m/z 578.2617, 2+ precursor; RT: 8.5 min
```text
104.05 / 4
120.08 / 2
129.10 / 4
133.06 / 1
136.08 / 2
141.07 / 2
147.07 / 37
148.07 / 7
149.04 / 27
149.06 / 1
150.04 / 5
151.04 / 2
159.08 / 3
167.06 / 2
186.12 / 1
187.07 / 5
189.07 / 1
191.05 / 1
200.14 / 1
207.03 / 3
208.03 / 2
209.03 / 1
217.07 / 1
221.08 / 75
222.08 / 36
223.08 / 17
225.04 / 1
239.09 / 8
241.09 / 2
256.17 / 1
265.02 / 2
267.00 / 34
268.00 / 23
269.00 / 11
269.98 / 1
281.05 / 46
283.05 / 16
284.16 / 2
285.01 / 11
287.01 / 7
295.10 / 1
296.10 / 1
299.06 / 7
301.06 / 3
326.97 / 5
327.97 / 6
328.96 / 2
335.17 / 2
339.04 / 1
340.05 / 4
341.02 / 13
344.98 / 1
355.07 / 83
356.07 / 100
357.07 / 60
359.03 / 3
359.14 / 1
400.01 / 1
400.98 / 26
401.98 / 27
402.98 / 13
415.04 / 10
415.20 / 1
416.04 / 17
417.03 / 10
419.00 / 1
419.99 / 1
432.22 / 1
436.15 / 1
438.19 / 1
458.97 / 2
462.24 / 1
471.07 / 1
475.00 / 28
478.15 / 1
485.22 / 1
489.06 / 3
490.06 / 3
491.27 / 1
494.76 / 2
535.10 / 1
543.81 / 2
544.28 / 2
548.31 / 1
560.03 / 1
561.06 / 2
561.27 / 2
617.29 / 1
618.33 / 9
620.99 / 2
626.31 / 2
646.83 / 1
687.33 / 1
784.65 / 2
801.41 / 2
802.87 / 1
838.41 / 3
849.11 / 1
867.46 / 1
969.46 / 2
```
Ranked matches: no reliable match

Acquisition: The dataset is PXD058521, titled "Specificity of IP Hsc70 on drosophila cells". Sample species: Drosophila melanogaster. Sample conditions: material: cells. enzyme=trypsin. Acquisition: HCD on Q Exactive HF.